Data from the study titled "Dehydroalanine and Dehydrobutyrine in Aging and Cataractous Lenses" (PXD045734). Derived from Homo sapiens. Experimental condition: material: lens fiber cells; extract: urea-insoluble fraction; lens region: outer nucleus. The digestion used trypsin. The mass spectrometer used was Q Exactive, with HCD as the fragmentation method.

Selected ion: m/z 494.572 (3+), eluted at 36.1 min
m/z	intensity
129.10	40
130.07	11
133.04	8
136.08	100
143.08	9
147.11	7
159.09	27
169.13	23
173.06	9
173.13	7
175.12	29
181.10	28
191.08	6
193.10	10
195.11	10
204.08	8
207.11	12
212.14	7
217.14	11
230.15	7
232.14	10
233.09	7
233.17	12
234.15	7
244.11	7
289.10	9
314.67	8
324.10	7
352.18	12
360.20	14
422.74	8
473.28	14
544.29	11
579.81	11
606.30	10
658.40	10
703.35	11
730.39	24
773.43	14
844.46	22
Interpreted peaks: 175.12: y1 +R; 232.14: y2 +G; 360.20: y3 +Q; 473.28: y4 +I; 658.40: y5 +K[Carbamidomethyl]; 773.43: y6 +D; 844.46: y7 +A; 422.74: y7(2+); 544.29: y9(2+) +GW; 579.81: y10(2+) +A; 324.10: b2 +YC[Carbamidomethyl]; 244.11: internal-GW; 289.10: internal-C[Carbamidomethyl]AG; 133.04: C(cam) immonium; 136.08: Y immonium; 159.09: W immonium
Top candidate: YC[Carbamidomethyl]AGWADK[Carbamidomethyl]IQGR, probability 90%
PTMs: carbamidomethylation on C2 and carbamidomethylation on K8
Monoisotopic mass: 1480.6881 Da
Matched intensity: 50%
Backbone bonds with an ion: 9 of 11
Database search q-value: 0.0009
Protein match: Aldehyde dehydrogenase 1A1 (ALDH1A1, P00352)
Protein positions: 132-143
Taxon: Homo sapiens
Neutral mass: 1480.694 Da
Residues whose order the peaks leave open: Y1-C2, G4-W5